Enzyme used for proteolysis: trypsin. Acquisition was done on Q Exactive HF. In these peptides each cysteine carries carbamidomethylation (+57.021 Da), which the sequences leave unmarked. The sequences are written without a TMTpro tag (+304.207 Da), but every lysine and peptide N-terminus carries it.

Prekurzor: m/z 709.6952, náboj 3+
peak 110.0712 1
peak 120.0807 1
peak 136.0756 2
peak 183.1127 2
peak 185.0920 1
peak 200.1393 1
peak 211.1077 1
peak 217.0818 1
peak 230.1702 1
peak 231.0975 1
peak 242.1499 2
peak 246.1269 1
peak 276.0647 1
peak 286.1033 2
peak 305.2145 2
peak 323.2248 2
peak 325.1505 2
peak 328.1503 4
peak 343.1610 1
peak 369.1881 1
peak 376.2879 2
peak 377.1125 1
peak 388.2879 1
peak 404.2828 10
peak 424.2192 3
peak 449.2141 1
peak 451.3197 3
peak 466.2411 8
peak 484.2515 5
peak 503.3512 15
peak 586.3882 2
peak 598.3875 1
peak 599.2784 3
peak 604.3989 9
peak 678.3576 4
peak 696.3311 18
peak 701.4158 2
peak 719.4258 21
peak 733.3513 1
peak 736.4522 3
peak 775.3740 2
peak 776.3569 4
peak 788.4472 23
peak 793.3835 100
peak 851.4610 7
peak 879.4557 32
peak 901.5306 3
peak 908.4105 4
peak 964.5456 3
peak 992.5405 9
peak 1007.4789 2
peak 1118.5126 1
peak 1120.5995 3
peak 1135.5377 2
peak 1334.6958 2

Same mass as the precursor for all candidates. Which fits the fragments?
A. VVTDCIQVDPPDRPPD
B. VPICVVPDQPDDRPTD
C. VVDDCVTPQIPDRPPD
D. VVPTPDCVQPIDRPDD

A; VVTDCIQVDPPDRPPD. b and y ion matches: 17 for A, 1 for B, 7 for C and 2 for D.

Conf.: near certain, 99%
Matched peaks:
int TD	217.0818
y2	231.0975
int IQ	242.1499
int DC	276.0647
cleaved tag	305.2145
y3	328.1503
int QVD	343.1610
int PDR	369.1881
a1	376.2879
int TDC	377.1125
b1	404.2828
y4-H2O	466.2411
y4	484.2515
b2	503.3512
b3-H2O	586.3882
y5	599.2784
b3	604.3989
y6	696.3311
b4-H2O	701.4158
b4	719.4258
y7-H2O	775.3740
y7-NH3	776.3569
y7	793.3835
a5	851.4610
b5	879.4557
y8	908.4105
a6	964.5456
b6	992.5405
y9	1007.4789
y10-NH3	1118.5126
b7	1120.5995
y10	1135.5377
b9	1334.6958